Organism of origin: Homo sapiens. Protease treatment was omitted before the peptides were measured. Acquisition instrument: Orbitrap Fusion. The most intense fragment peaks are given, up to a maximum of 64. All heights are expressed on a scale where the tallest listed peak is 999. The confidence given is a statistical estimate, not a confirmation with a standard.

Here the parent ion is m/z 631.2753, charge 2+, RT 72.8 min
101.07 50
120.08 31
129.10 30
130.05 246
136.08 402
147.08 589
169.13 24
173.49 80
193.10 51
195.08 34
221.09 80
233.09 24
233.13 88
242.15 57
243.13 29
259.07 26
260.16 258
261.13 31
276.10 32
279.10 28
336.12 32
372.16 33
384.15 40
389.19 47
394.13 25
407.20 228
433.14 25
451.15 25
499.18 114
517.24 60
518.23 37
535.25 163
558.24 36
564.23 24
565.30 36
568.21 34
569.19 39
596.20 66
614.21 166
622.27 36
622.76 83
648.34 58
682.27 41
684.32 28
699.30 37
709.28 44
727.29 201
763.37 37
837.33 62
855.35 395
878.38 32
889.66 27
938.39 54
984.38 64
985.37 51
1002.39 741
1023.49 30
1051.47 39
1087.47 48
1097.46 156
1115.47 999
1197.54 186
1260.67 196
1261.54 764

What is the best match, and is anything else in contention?
#1 YGYDDLQM[+15.9949]LQ (confidence 99%)

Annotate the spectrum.
147.08: y1, 260.16: y2, 407.20: y3, 535.25: y4, 648.34: y5, 763.37: y6, 221.09: b2, 384.15: b3, 499.18: b4, 614.21: b5, 727.29: b6, 855.35: b7, 1002.39: b8, 1115.47: b9, 130.05: y1-NH3, 242.15: y2-H2O, 243.13: y2-NH3, 389.19: y3-H2O, 517.24: y4-H2O, 518.23: y4-NH3, 596.20: b5-H2O, 709.28: b6-H2O, 938.39: b8-CH4SO, 984.38: b8-H2O, 985.37: b8-NH3, 1051.47: b9-CH4SO, 1097.46: b9-H2O, 193.10: a2, 699.30: a6, 1087.47: a9, 622.27: parent-H2O²⁺, 622.76: parent-NH3²⁺, 1261.54: parent, 233.13: int. M[+15.9949]L-CO, 261.13: int. M[+15.9949]L, 276.10: int. QM[+15.9949], 279.10: int. YD, 336.12: int. GYD, 394.13: int. YDD, 451.15: int. GYDD, 101.07: imm Q, 136.08: imm Y

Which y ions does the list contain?
y1, y2, y3, y4, y5 and y6.

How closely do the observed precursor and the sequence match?
Calculated m/z: 631.2739; error: +2.2 ppm.

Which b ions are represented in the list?
b2, b3, b4, b5, b6, b7, b8 and b9.

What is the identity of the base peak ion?
Peak at m/z 1115.47, assigned b9: the first 9 residues (YGYDDLQML), charge 1+.